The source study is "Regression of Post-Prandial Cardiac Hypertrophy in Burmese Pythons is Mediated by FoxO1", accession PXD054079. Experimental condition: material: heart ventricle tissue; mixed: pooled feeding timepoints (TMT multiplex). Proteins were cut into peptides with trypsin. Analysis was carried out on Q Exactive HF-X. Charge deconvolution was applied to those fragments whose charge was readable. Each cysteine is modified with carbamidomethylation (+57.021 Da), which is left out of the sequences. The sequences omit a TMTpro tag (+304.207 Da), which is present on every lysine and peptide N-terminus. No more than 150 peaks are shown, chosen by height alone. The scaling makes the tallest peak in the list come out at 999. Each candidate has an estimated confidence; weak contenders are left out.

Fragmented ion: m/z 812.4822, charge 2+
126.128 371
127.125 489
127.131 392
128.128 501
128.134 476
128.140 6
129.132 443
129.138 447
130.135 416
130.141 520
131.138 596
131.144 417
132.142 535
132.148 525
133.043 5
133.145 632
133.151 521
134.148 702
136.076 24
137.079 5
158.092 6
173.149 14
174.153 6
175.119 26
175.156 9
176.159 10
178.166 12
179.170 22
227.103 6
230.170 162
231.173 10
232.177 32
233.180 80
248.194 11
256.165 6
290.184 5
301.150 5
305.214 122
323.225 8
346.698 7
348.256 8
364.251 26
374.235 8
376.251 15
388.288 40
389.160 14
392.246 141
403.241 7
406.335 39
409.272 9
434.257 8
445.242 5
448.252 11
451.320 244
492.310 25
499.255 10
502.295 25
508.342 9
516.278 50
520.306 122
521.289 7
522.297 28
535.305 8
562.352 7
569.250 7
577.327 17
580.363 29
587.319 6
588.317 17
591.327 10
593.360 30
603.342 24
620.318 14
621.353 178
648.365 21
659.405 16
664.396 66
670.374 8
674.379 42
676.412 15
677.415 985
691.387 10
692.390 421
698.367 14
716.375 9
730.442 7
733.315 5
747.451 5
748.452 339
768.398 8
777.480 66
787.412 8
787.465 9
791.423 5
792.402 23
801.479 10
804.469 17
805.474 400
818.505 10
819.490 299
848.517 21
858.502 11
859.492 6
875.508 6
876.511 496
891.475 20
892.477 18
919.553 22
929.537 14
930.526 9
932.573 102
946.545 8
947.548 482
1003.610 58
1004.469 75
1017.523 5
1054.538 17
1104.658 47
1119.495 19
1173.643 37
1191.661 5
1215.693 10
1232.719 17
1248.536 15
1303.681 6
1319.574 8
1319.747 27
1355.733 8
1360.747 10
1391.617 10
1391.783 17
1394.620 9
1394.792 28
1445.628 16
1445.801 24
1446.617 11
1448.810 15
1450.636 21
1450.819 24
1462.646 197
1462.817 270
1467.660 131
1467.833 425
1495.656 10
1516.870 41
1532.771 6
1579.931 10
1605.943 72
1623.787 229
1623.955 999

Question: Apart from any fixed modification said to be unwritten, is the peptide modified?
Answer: No modifications to list.

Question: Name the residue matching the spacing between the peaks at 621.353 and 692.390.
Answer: Here the gap is 71.037, a match for alanine (A) with its residue mass of 71.037.

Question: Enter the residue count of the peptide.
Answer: It contains 10 residues.

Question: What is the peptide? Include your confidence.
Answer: SQTAIAAPEK
Confidence: almost certain, 99%

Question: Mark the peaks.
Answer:
reporter ion: 126.128
reporter ion: 127.125
reporter ion: 127.131
reporter ion: 128.128
reporter ion: 128.134
reporter ion: 128.140
reporter ion: 129.132
reporter ion: 129.138
reporter ion: 130.135
reporter ion: 130.141
reporter ion: 131.138
reporter ion: 131.144
reporter ion: 132.142
reporter ion: 132.148
reporter ion: 133.145
reporter ion: 133.151
reporter ion: 134.148
int. PE: 227.103
int. AIA: 256.165
int. QTA: 301.150
intact tag: 305.214
a1+: 364.251
b1+: 392.246
y1+: 451.320
a2+: 492.310
b2-H2O+: 502.295
b2+: 520.306
y2-H2O+: 562.352
y2+: 580.363
a3+: 593.360
b3-H2O+: 603.342
b3+: 621.353
y3-H2O+: 659.405
a4+: 664.396
b4-H2O+: 674.379
y3+: 677.415
b4+: 692.390
y4-H2O+: 730.442
y4+: 748.452
a5+: 777.480
b5-H2O+: 787.465
y5-H2O+: 801.479
b5+: 805.474
y5+: 819.490
a6+: 848.517
b6-H2O+: 858.502
b6-NH3+: 859.492
b6+: 876.511
a7+: 919.553
b7-H2O+: 929.537
b7-NH3+: 930.526
y6+: 932.573
b7+: 947.548
y7+: 1003.610
y8+: 1104.658
b9+: 1173.643
y9-NH3+: 1215.693
y9+: 1232.719
prec+: 1623.955

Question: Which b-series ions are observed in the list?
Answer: b1, b2, b3, b4, b5, b6, b7 and b9.

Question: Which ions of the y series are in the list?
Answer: y1, y2, y3, y4, y5, y6, y7, y8 and y9.